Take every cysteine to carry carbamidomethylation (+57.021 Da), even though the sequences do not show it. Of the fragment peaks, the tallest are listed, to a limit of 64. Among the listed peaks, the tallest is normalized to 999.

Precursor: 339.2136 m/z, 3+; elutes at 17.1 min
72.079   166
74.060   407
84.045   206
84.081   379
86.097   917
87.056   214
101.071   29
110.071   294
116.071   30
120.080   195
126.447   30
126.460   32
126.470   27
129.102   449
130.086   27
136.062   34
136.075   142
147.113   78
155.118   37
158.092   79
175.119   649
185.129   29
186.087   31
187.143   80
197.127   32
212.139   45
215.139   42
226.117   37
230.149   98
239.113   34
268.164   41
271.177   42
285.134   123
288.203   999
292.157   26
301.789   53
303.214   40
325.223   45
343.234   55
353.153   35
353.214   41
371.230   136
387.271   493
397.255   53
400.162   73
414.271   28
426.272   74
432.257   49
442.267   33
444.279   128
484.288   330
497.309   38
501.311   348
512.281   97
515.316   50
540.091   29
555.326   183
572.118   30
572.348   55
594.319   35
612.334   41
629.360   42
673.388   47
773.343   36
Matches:
1) TKLTANVLR 0.95
Modifications: none
Molecular formula: C44H82N14O13
Calculated monoisotopic mass: 1014.6186 Da
Precursor error: +0.4 ppm
Share of listed intensity explained: 70%
Bond coverage: 7 of 8
Organism: Sordaria macrospora
Order not shown by the fragments: T1-K2
Explained peaks: 288.203 (y2); 86.097 (imm(L/I)); 175.119 (y1); 387.271 (y3); 74.060 (a1); 84.081 (imm(K-17)); 501.311 (y4); 484.288 (y4-17); 87.056 (imm(N)); 555.326 (y5-17); 72.079 (imm(V)); 444.279 (b4); 230.149 (b2); 187.143 (LT-28 internal); 158.092 (y1-17); 426.272 (b4-18); 572.348 (y5); 343.234 (b3); 515.316 (b5); 673.388 (y6); 212.139 (b2-18); 325.223 (b3-18); 629.360 (b6); 271.177 (y2-17); 215.139 (LT internal); 612.334 (b6-17); 497.309 (b5-18); 197.127 (LT-18 internal); 186.087 (AN internal); 414.271 (KLTA internal)

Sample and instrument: Organism: Sordaria macrospora. Experimental condition: strain: R19027 (wild type); genotype: wild type; genome: PRJNA391581; material: mycelium; time: 7 days; medium: BMM liquid medium; method: trypsin digestion, pH 8. enzyme=trypsin.